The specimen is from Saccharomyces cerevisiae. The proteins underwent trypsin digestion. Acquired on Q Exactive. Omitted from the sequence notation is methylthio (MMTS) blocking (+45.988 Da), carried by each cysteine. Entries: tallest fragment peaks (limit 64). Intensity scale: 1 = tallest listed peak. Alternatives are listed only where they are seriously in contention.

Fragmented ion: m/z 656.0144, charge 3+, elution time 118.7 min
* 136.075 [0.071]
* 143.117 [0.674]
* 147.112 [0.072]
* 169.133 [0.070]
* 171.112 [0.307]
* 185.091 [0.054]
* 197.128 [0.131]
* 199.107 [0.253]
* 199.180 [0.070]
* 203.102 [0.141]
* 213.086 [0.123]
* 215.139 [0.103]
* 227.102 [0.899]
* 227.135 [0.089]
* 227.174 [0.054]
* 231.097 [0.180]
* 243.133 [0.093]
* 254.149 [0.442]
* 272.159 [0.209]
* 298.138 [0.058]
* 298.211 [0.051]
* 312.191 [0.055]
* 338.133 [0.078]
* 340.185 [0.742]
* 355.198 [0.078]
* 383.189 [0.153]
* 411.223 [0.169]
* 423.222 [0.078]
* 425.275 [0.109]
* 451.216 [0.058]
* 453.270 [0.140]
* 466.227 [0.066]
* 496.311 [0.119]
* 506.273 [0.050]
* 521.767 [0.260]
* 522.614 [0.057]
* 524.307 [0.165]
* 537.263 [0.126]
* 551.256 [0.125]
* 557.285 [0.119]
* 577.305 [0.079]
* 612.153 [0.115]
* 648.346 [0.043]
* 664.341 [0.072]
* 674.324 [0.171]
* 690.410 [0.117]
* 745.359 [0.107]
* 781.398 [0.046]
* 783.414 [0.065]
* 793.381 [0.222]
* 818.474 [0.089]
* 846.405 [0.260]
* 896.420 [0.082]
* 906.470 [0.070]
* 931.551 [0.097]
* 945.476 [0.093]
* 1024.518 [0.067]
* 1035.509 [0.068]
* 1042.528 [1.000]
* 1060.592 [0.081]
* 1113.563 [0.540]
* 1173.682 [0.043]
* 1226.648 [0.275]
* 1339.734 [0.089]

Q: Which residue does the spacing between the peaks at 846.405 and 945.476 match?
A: The gap equals 99.071 and corresponds to valine (V), which has a residue mass of 99.068.

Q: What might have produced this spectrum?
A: GITEPEIIAPVTAHAGFDK - confident, 99%

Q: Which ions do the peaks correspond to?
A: a_2 at 143.117, y_1 at 147.112, int(PV-28) at 169.133, b_2 at 171.112, int(PV) at 197.128, int(EP-28) at 199.107, int(II-28) at 199.180, int(TE-28) at 203.102, int(TE-18) at 213.086, int(IT) at 215.139, int(EP) at 227.102, int(II) at 227.174, int(TE) at 231.097, int(EI) at 243.133, b_3-18 at 254.149, b_3 at 272.159, int(IIA) at 298.211, int(PEI) at 340.185, b_4-18 at 383.189, int(PEII) at 453.270, y_4 at 466.227, int(PVTAH) at 506.273, y_10^2+ at 521.767, int(PEIIA) at 524.307, y_5 at 537.263, y_11^2+ at 557.285, int(PVTAHA) at 577.305, y_6 at 674.324, y_7 at 745.359, y_15^2+ at 783.414, y_8 at 846.405, y_9 at 945.476, y_10-18 at 1024.518, y_10 at 1042.528, y_11 at 1113.563, y_12 at 1226.648, y_13 at 1339.734